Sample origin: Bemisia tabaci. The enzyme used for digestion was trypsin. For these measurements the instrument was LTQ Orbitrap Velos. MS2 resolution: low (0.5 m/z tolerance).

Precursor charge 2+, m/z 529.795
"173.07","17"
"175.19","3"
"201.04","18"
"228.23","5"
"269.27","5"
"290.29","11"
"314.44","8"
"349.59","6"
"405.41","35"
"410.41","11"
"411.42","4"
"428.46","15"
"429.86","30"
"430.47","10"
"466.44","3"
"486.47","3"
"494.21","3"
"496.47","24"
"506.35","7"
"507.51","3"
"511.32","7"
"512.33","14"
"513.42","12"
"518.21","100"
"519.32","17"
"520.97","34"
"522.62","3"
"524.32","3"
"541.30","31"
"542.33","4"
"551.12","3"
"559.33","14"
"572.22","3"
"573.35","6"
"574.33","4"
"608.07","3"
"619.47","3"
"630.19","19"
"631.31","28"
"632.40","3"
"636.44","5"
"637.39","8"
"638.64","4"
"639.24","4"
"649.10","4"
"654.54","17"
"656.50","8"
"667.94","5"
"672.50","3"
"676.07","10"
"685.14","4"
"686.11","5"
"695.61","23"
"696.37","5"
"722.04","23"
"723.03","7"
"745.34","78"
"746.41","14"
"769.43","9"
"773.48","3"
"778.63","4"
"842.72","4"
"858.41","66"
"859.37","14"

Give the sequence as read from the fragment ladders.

Converting the precursor at m/z 529.795 (2+) to neutral mass gives 1057.575 Da.

The y ladder begins at 19.018 (water plus a proton) and is read from the C-terminus:
y1 175.19: +156.17 = R
y2 290.29: +115.10 = D
y4 518.21: +227.92 = a mass that would fit D + L/I, or E + V, or M + P, or N + N
y5 631.31: +113.10 = L/I
y6 745.34: +114.03 = N
y7 858.41: +113.07 = L/I
Remaining mass between the last y ion and MH+: 200.17 = a mass that would fit A + E, or L/I + S, or T + V

b series (read from the N-terminus; start 1.007, a proton):
b2 201.04: +200.03 = a mass that would fit A + E, or L/I + S, or T + V
b? 541.30: +340.26 = a gap of unknown composition
b? 654.54: +113.24 = L/I
b? 769.43: +114.89 = D
Interval from the last b ion to the full peptide (MH+ less H2O): 271.14 = a mass that would fit D + R

Reading, N- to C-terminus: [gap 200.03]LNLLDDR (unresolved stretches are given as masses). Each L may be isoleucine.

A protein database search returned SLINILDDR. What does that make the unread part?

The gap of 200.03 is SL, calculated 200.116.
Whole peptide: calculated 1057.577 Da, measured 1057.575.

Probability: 99%
Matched peaks: 173.07 (a(2)); 175.19 (y(1)); 201.04 (b(2)); 290.29 (y(2)); 429.86 (y(7)²⁺); 518.21 (y(4)); 519.32 (y(4) 13C); 520.97 (prec-H2O²⁺); 524.32 (b(5)-NH3); 541.30 (b(5)); 542.33 (b(5) 13C); 631.31 (y(5)); 632.40 (y(5) 13C); 636.44 (b(6)-H2O); 637.39 (b(6)-NH3); 654.54 (b(6)); 745.34 (y(6)); 746.41 (y(6) 13C); 769.43 (b(7)); 858.41 (y(7)); 859.37 (y(7) 13C)